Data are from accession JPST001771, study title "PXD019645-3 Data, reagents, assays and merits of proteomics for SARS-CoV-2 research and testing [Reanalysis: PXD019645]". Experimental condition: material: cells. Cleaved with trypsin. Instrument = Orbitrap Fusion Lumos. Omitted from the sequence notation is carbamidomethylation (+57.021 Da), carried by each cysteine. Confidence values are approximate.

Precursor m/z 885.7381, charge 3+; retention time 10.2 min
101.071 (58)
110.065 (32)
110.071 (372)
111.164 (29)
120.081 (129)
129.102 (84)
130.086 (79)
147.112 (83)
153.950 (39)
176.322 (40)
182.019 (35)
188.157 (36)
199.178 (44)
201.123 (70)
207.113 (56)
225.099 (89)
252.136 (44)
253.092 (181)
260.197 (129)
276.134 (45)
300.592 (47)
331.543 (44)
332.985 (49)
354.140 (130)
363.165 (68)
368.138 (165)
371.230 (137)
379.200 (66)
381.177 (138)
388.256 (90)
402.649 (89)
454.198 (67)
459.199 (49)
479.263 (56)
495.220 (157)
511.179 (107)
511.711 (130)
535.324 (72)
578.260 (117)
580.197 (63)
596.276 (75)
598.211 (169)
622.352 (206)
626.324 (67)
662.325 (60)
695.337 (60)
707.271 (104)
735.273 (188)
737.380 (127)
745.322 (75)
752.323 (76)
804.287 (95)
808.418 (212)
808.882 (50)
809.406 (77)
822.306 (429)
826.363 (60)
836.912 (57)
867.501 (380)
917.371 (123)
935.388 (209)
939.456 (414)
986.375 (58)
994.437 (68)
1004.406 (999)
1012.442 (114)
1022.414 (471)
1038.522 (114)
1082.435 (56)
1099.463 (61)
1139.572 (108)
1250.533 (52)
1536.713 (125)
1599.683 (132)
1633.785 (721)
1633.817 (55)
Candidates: {"HDEESHSLSPPGENTVMADSFQIK": "99%"}
Modified residues: none | Elemental formula: C112H171N31O42S | Monoisotopic mass: 2654.1919 Da | Share of listed intensity explained: 77% | Bond coverage: 18 of 23 | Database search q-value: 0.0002
Interpreted peaks: y_1 = 147.112, y_2 = 260.197, y_3 = 388.256, y_4 = 535.324, y_5 = 622.352, y_6 = 737.380, y_7 = 808.418, y_8 = 939.456, y_9 = 1038.522, y_10 = 1139.572, y_14 = 1536.713, y_15 = 1633.785, b_2 = 253.092, b_4 = 511.179, b_5 = 598.211, b_6 = 735.273, b_6²⁺ = 368.138, b_7 = 822.306, b_8 = 935.388, b_9 = 1022.414, b_9²⁺ = 511.711, y_1-H2O = 129.102, y_1-NH3 = 130.086, y_3-NH3 = 371.230, y_15-NH3²⁺ = 808.882, b_5-H2O = 580.197, b_7-H2O = 804.287, b_7-H2O²⁺ = 402.649, b_8-H2O = 917.371, b_9-H2O = 1004.406, b_15-H2O = 1599.683, a_2 = 225.099, a_3 = 354.140, a_6 = 707.271, internal SL = 201.123, internal PPG = 252.136, internal FQ = 276.134, internal SFQ = 363.165, internal PPGE = 381.177, internal PPGEN = 495.220, Imm-Q = 101.071, Imm-H = 110.071, Imm-F = 120.081